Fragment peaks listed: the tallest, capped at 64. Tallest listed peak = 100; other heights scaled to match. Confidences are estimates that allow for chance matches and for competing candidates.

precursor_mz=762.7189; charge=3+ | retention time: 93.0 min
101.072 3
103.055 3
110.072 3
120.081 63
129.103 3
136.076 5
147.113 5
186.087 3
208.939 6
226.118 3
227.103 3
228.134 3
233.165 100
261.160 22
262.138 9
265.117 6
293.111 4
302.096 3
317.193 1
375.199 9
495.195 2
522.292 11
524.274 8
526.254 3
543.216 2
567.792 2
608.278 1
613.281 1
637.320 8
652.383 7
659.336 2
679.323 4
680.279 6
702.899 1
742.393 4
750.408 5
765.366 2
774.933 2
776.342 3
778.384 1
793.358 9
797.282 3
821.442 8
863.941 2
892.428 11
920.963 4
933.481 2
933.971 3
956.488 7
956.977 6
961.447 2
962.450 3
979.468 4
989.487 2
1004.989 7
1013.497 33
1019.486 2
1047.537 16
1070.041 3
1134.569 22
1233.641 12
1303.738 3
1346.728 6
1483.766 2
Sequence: FINADNQHLVSPEAIDFLDK [99%]
Formula: C103H156N26O33; Error: +0.9 ppm; Cleavages seen: 15 of 19; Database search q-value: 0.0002; Order not fixed by the main ion series: D5-Q7, P12-E13, F17-L18
Peaks accounted for: 101.072: imm Q, 110.072: imm H, 120.081: imm F, 129.103: y1-18, 147.113: y1, 186.087: NA internal, 227.103: PE internal, 228.134: IN internal, 233.165: a2, 261.160: b2, 262.138: y2, 375.199: b3, 495.195: DNQH internal, 522.292: y4, 524.274: y9^2+, 526.254: PEAID internal, 567.792: y10^2+, 637.320: y5, 742.393: y13^2+, 750.408: y6, 821.442: y7, 920.963: y16^2+, 956.488: y17^2+, 1004.989: y18-17^2+, 1013.497: y18^2+, 1047.537: y9, 1070.041: y19^2+, 1134.569: y10, 1233.641: y11, 1346.728: y12, 1483.766: y13

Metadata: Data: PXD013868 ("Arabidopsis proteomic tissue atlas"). This one is from Arabidopsis thaliana. Sample details: strain: Columbia-0; genotype: wild type. The peptides result from digestion with trypsin. Acquisition details: instrument Q Exactive HF, fragmentation HCD.